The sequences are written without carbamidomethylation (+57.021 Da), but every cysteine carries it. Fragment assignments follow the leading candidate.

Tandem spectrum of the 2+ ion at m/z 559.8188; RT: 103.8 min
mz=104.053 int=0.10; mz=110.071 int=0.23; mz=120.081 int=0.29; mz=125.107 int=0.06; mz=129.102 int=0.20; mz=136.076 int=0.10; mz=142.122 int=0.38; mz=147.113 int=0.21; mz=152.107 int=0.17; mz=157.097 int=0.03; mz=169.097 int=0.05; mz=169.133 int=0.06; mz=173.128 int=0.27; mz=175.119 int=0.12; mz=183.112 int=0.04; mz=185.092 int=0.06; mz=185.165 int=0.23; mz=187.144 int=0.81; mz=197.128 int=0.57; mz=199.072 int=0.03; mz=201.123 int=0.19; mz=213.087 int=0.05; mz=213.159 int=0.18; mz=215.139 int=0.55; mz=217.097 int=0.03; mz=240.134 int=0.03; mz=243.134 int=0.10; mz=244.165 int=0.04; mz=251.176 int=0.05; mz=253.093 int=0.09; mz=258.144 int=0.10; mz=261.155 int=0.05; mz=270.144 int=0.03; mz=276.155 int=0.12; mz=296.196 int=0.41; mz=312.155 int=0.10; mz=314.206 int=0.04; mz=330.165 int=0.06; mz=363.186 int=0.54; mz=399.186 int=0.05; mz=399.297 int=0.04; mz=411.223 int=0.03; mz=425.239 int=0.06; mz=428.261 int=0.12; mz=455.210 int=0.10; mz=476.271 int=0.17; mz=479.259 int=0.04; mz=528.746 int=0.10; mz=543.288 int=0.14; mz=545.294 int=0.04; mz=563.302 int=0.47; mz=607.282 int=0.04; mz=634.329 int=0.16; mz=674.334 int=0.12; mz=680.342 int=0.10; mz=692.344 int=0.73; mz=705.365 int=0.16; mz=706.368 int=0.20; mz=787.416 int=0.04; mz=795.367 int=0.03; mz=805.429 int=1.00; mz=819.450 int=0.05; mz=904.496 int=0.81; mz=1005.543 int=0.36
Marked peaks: 147.11: y1, 276.16: y2, 363.19: y3, 476.27: y4, 563.30: y5, 692.34: y6, 805.43: y7, 904.50: y8, 1005.54: y9, 215.14: b2, 314.21: b3, 129.10: y1-H2O, 258.14: y2-H2O, 545.29: y5-H2O, 674.33: y6-H2O, 787.42: y7-H2O, 197.13: b2-H2O, 296.20: b3-H2O, 187.14: a2, 173.13: int. TV-CO, 183.11: int. TV-H2O, 185.17: int. VL-CO, 201.12: int. TV, 213.16: int. VL, 243.13: int. LE, 312.16: int. LES-H2O, 330.17: int. LES
Suggested sequence: LTVLESLSEK, 0.99
Chemical formula: C49H87N11O18
Calculated mass: 1117.6231 Da
Share of listed intensity explained: 71%
Cleavages seen: 9 of 9
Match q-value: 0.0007
Neutral mass: 1117.623 Da

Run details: Metaproteogenomic study of filamentous chemosynthetic microbial biofilms at a shallow-water CO2/H2S gas vent, comparing a young biofilm (grown 4 days on glass slides) with an established filament community on rocks. One sample of each stage was analysed by label-free metaproteomics, with metagenomes used for protein identification. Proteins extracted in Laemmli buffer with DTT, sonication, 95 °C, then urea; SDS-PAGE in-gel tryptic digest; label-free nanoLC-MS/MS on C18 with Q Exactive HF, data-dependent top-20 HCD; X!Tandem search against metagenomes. Sample details: organism: microbial mat metagenome (Epsilon- and Gammaproteobacteria); material: filamentous microbial biofilm; setting: shallow-water marine gas vent, about 3 m depth; extract: total protein, Laemmli buffer and urea, in-gel trypsin digest; method: label-free nanoLC-MS/MS, C18, Q Exactive HF, data-dependent acquisition. Protease used: trypsin.